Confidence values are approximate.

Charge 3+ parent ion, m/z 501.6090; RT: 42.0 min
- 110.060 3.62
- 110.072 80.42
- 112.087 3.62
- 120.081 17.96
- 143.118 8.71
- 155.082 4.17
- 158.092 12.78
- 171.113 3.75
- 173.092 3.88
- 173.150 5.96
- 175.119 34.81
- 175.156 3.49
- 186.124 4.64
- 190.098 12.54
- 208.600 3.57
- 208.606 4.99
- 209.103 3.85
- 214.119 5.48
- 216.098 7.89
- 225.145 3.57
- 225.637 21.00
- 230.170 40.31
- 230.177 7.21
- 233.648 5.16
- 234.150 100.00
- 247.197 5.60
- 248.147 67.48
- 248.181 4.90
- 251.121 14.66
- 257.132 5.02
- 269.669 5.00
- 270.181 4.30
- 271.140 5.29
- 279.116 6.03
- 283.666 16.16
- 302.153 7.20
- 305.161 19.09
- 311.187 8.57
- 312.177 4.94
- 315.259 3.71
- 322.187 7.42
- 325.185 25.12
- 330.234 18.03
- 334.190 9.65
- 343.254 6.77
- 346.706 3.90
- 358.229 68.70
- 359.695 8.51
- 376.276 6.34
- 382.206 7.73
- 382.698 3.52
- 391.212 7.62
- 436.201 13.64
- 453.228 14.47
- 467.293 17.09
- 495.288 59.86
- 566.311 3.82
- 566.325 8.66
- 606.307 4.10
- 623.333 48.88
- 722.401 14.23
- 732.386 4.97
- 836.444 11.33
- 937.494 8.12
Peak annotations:
175.119  y1
322.187  y2
453.228  y3
566.311  y4
623.333  y5
722.401  y6
836.444  y7
358.229  b1
495.288  b2
248.147  b2^2
566.325  b3
283.666  b3^2
334.190  b4^2
391.212  b5^2
158.092  y1-NH3
305.161  y2-NH3
436.201  y3-NH3
606.307  y5-NH3
325.185  b4-H2O^2
382.206  b5-H2O^2
382.698  b5-NH3^2
330.234  a1
467.293  a2
143.118  internal GI-CO
155.082  internal AT-H2O
171.113  internal GI
173.092  internal AT
186.124  internal NV-CO
209.103  internal HA
214.119  internal NV
216.098  internal TN
251.121  internal MF-CO
270.181  internal VGI
271.140  internal NVG
279.116  internal MF
302.153  internal GIM
110.072  imm H
112.087  imm R-NH3
120.081  imm F
230.170  cleaved tag
Best match: [TMT6plex]-QHATNVGIMFR
Estimated probability: 0.99
Alternative assignments: n/a
PTMs: a TMT 6/10/11-plex tag on the N-terminus | Theoretical neutral mass: 1501.8027 Da | Error: +1.7 ppm | Matched intensity: 74% | Cleavages seen: 10 of 10 | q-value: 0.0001 | From protein: Fumarylacetoacetase (FAH, P16930) | Residues: 132-142 | Protein's organism: Homo sapiens | Observed mass: 1501.805 Da | Order not shown by the fragments: none

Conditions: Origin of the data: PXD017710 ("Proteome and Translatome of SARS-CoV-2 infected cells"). The sample was taken from Homo sapiens. Recorded for this sample: run type: fraction series; material: cells; fraction: 8. The digesting enzyme was trypsin. Instrument: Q Exactive HF; fragmentation: HCD.